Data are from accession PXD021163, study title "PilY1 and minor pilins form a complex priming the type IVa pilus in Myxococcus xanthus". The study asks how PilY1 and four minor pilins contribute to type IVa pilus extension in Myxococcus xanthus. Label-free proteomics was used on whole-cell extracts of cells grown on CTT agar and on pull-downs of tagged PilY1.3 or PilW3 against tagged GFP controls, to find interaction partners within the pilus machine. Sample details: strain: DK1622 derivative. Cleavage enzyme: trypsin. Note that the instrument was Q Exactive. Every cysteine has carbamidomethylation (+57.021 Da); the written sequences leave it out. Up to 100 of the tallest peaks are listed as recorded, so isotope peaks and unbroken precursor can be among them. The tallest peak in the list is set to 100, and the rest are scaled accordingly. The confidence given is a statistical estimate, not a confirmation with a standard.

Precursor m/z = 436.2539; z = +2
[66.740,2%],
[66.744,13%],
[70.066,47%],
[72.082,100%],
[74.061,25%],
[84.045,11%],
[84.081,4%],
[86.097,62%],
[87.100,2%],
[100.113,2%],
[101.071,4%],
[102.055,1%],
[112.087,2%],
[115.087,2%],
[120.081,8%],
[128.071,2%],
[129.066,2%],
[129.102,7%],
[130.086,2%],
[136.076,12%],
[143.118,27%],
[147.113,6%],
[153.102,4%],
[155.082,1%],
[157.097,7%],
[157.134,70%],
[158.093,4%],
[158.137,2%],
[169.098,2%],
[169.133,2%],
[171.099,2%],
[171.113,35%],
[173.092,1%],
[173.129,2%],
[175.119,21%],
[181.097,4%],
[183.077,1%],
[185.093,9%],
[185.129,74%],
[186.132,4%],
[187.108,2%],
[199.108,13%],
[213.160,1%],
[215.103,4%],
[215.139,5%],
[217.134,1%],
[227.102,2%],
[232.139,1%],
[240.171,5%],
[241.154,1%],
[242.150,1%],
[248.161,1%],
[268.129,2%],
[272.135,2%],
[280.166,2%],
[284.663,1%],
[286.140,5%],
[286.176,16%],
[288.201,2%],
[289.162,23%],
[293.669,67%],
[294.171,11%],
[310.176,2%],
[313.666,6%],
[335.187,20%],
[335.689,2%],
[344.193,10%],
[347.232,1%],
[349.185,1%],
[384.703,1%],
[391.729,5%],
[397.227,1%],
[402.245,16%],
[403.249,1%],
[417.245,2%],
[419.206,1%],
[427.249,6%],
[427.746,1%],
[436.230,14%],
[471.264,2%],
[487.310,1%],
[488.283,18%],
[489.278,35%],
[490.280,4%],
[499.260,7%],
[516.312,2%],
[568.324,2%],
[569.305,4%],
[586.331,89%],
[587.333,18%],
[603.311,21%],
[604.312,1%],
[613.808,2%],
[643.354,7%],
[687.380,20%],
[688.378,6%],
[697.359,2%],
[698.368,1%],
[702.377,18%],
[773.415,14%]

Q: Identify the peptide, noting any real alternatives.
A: ALTPSIGGR - 99%

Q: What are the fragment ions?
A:
- 70.066: imm P
- 74.061: imm T
- 86.097: imm L/I
- 87.100: imm L/I M+1
- 112.087: imm R-NH3
- 143.118: internal IG-CO
- 157.097: internal PS-CO
- 157.134: a2
- 158.093: y1-NH3
- 158.137: a2 M+1
- 171.113: internal IG
- 175.119: y1
- 181.097: internal TP-H2O
- 185.093: internal PS
- 185.129: b2
- 186.132: b2 M+1
- 199.108: internal TP
- 215.139: internal LT
- 232.139: y2
- 268.129: internal TPS-H2O
- 272.135: y3-NH3
- 284.663: y6-H2O++
- 286.140: internal TPS
- 286.176: b3
- 289.162: y3
- 293.669: y6++
- 294.171: y6++ M+1
- 335.187: y7-H2O++
- 335.689: y7-H2O++ M+1
- 344.193: y7++
- 391.729: y8-H2O++
- 402.245: y4
- 403.249: y4 M+1
- 427.249: p-H2O++
- 471.264: y5-H2O
- 489.278: y5
- 490.280: y5 M+1
- 568.324: y6-H2O
- 569.305: y6-NH3
- 586.331: y6
- 587.333: y6 M+1
- 687.380: y7
- 688.378: y7 M+1

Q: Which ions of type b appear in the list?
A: b2 and b3.

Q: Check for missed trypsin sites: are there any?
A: Zero.

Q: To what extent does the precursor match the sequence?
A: With a calculated m/z of 436.2534, the error comes to +1.1 ppm.